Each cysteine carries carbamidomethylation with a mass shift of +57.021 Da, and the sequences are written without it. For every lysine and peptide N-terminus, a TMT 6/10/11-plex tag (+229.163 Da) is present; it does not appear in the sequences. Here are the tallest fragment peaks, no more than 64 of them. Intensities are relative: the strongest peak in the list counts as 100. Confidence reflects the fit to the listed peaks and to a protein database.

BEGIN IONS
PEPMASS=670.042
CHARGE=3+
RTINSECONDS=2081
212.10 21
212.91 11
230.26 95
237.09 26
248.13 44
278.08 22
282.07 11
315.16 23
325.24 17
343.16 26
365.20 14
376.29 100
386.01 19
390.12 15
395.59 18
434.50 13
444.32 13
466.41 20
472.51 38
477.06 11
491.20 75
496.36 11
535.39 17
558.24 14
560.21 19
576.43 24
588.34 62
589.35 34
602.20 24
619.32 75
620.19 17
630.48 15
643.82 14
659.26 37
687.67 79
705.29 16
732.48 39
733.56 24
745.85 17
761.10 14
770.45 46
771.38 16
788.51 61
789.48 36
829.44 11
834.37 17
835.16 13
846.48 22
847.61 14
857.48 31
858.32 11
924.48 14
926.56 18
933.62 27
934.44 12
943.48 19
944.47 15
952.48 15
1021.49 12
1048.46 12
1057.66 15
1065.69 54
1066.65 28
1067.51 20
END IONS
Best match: ITSGVTYNPNLQDK
Certainty: 0.99
Modified residues: only the fixed ones | Monoisotopic mass: 2007.1043 Da | Matched intensity: 52% | Bond coverage: 12 of 13 | Protein: Enteropeptidase (Tmprss15, P97435) | Observed mass: 2007.104 Da
Fragment assignments: 376.29 [y1], 687.67 [b5], 619.32 [y3], 491.20 [y2], 588.34 [b4], 788.51 [b6], 1065.69 [b8], 770.45 [b6-H2O], 732.48 [y4], 472.51 [y6^2], 789.48 [b6+i], 1066.65 [b8+i], 343.16 [b1], 733.56 [y4+i], 846.48 [y5], 943.48 [y6], 926.56 [y6-NH3], 620.19 [y3+i], 771.38 [b6-H2O+i], 1057.66 [y7], 944.47 [y6+i], 847.61 [y5+i], 444.32 [b2], 829.44 [y5-NH3]

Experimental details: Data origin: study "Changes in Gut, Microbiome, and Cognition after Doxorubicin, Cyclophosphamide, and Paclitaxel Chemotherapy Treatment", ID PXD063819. Organism(s): Mus musculus. Mice were treated with chemotherapy (doxorubicin, cyclophosphamide and paclitaxel) to relate intestinal inflammation, gut microbiome changes and cognitive changes. Proteins were quantified in one TMT multiplex combining treated and control samples, split into basic-pH super-fractions. enzyme=trypsin. Data were collected on Orbitrap Eclipse. Fragment masses are of low resolution, good to about 0.5 m/z.